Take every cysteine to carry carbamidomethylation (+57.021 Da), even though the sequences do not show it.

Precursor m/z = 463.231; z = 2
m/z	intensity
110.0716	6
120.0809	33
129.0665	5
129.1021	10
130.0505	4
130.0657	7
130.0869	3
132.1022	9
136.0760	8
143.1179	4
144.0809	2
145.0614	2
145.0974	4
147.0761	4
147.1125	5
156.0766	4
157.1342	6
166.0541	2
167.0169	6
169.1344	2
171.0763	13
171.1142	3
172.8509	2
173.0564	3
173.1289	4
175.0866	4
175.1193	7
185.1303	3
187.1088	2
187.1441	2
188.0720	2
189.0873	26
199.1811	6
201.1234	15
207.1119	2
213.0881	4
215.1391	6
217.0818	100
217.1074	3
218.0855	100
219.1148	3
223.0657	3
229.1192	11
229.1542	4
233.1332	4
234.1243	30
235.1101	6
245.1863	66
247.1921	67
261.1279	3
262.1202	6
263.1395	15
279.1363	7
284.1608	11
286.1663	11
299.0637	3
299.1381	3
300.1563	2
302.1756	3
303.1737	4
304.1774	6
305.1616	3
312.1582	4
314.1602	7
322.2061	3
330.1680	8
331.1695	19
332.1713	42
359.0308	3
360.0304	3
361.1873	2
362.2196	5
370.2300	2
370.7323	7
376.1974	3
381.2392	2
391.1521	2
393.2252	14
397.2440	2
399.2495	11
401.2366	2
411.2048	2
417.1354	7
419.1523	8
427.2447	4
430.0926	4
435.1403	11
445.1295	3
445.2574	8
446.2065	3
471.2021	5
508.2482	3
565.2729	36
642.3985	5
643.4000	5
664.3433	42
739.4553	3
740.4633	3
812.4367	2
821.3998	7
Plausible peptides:
1. NFVGDAFR 0.65
2. something unlisted 0.35
Neutral mass: 924.447 Da
Marked peaks: 120.0809 imm F | 175.1193 y1 | 234.1243 a2 | 262.1202 b2 | 304.1774 y2-H2O | 305.1616 y2-NH3 | 361.1873 b3 | 376.1974 y3-NH3 | 393.2252 y3 | 508.2482 y4 | 565.2729 y5 | 664.3433 y6

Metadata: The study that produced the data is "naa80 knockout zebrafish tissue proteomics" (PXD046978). Species: Danio rerio. Sample conditions: material: gut; genotype: wild type. The protease here was trypsin. The mass spectrometer used was Orbitrap Exploris 480, with HCD as the fragmentation method.